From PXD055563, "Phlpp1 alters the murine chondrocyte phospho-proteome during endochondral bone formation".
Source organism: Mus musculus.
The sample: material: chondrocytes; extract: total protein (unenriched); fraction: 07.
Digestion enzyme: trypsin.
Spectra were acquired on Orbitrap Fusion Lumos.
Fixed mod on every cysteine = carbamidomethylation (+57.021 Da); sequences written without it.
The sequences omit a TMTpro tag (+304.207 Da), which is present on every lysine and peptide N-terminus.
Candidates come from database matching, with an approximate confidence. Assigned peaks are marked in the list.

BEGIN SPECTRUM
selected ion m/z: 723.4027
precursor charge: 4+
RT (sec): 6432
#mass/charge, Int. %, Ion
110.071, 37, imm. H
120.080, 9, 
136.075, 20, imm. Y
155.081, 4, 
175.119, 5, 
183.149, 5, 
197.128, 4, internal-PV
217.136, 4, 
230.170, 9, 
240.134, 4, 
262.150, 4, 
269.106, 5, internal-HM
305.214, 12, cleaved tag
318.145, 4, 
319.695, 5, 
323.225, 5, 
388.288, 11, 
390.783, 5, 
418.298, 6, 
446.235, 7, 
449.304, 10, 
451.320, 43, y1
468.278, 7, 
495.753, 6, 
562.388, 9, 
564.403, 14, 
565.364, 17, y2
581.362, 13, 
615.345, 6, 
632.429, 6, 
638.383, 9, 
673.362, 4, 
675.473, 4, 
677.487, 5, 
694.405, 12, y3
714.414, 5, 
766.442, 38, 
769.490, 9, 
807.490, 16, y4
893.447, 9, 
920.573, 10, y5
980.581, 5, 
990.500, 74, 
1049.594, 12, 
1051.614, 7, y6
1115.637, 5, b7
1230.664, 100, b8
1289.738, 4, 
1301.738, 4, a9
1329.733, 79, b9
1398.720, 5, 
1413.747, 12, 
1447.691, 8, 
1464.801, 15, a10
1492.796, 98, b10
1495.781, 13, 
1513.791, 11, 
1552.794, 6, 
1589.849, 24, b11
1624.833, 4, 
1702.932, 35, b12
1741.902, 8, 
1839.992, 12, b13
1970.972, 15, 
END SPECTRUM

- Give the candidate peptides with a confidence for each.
  RDPVTLEDVYPIHMILENK
Est. probability: 0.99

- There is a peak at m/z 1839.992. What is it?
  That's b13 at m/z 1839.992, in other words the first 13 residues (RDPVTLEDVYPIH), charge 1+.

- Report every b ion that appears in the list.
  b7, b8, b9, b10, b11, b12 and b13.

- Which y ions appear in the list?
  y1, y2, y3, y4, y5 and y6.

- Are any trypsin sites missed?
  Yes, 1: after R1.